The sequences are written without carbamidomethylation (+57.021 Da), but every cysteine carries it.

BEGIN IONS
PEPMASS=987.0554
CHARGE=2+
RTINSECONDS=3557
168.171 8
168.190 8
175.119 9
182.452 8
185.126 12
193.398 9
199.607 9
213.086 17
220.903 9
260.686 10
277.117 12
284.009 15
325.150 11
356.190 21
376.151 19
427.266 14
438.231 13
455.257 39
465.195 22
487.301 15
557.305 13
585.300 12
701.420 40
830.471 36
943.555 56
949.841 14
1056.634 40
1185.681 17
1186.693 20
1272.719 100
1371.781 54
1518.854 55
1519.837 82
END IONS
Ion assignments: y1 +R at 175.119; y4 +AQL at 487.301; y6 +TL at 701.420; y7 +E at 830.471; y8 +L at 943.555; y9 +L at 1056.634; y10 +E at 1185.681; y11 +S at 1272.719; y12 +V at 1371.781; y13 +F at 1518.854; b2 +AL at 185.126; b4 +GN at 356.190; b5 +V at 455.257; b5-NH3 at 438.231; b6-NH3 at 585.300; a5 at 427.266; y10 M+1 at 1186.693
Best candidate: ALGNVFVSELLETLAQLR
Match confidence: 0.99
Modified residues: none
Calculated monoisotopic mass: 1972.0993 Da
Source protein: Enoyl-CoA hydratase domain-containing protein 2, mitochondrial (ECHDC2, Q86YB7)
Position in protein: 55-72
Organism: Homo sapiens
Residues whose order the peaks leave open: A1-L2, G3-N4, T13-L14, A15-L17

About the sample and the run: In terms of species, the sample is from Homo sapiens. These are HCD spectra.